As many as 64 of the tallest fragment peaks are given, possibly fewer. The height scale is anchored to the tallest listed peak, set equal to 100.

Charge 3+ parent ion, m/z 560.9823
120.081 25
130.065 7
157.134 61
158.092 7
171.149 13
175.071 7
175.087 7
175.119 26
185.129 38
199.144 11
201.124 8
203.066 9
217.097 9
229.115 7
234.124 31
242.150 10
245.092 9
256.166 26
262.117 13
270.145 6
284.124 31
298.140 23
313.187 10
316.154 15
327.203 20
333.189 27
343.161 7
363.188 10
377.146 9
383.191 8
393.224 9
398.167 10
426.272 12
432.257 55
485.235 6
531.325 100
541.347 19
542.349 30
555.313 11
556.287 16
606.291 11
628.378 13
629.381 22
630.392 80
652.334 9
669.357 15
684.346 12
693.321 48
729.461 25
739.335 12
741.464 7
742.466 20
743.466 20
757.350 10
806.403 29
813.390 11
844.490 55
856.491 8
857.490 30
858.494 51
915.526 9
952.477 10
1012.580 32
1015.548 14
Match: AIAAVENPADVVVVSAR (confidence 99%)
Elemental formula: C73H125N21O24
Theoretical neutral mass: 1679.9206 Da
Matched intensity: 54%
Cleavages seen: 14 of 16
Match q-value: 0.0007
Measured neutral mass: 1679.925 Da
Residues whose order the peaks leave open: A1-I2, S15-A16
Identified fragments: 531.325 (y5+), 630.392 (y6+), 157.134 (a2+), 432.257 (y4+), 844.490 (y8+), 185.129 (b2+), 1012.580 (y10+), 284.124 (internal-PAD), 333.189 (y3+), 256.166 (b3+), 175.119 (y1+), 729.461 (y7+), 327.203 (b4+), 669.357 (b7+), 171.149 (internal-VV-CO), 426.272 (b5+), 555.313 (b6+), 199.144 (internal-VV), 952.477 (b10+), 242.150 (internal-AAV), 398.167 (internal-NPAD), 652.334 (b7-NH3+), 915.526 (y9+), 383.191 (internal-PADV), 343.161 (internal-VEN), 158.092 (y1-NH3+)

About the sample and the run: The peptides result from digestion with trypsin. How were the ions fragmented? By HCD.